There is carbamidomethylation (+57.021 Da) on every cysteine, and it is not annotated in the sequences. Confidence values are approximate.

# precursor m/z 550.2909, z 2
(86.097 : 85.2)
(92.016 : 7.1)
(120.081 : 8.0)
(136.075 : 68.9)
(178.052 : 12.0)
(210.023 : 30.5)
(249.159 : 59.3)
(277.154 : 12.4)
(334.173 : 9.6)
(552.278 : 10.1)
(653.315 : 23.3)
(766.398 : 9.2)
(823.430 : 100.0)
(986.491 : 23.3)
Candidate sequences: {"LYGLTFTER": 0.99}
Modified residues: none; Chemical formula: C51H78N12O15; Calculated monoisotopic mass: 1098.5710 Da; Error: -3.4 ppm; Matched intensity: 89%; Protein match: Peptidyl-dipeptidase Dcp (RAM_23615, A0A9R0NYY4); Location: 379-387; Protein's organism: Amycolatopsis mediterranei; Precursor neutral mass: 1098.567 Da
Assignments:
(86.097 : 85.2) = imm. L/I
(92.016 : 7.1) = unassigned
(120.081 : 8.0) = imm. F
(136.075 : 68.9) = imm. Y
(178.052 : 12.0) = unassigned
(210.023 : 30.5) = unassigned
(249.159 : 59.3) = a2
(277.154 : 12.4) = b2
(334.173 : 9.6) = b3
(552.278 : 10.1) = y4
(653.315 : 23.3) = y5
(766.398 : 9.2) = y6
(823.430 : 100.0) = y7
(986.491 : 23.3) = y8

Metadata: organism=Amycolatopsis mediterranei S699. Recorded for this sample: material: cells. Peptides were generated by digestion with trypsin. Instrument used: Q Exactive.